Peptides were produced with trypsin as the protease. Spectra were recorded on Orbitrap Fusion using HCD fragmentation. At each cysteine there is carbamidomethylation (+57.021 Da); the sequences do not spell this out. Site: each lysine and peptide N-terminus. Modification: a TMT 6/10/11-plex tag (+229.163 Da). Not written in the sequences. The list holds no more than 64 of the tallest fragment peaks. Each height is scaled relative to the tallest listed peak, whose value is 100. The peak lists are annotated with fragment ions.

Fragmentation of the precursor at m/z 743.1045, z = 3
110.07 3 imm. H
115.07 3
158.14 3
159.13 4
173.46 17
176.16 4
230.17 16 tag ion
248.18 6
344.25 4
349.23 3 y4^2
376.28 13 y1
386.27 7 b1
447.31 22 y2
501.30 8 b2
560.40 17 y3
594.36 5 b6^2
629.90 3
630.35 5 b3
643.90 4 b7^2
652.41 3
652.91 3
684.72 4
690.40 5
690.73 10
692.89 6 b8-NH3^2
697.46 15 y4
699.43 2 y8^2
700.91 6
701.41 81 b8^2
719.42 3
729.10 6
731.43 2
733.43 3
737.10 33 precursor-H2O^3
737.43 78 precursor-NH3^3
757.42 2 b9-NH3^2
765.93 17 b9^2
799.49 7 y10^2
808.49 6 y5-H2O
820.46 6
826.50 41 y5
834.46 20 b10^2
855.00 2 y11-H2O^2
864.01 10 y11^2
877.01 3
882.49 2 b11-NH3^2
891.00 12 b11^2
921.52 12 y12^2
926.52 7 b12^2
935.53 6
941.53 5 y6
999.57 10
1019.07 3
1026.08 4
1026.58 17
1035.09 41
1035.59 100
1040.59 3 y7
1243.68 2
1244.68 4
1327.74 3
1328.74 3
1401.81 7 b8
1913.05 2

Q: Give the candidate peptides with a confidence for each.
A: RDESLKVDEHLAK
P(correct): 0.99

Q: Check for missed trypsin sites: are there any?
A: Yes, 2: after R1 and K6.

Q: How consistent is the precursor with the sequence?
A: Since the calculated m/z is 743.1053, the error works out to -1.1 ppm.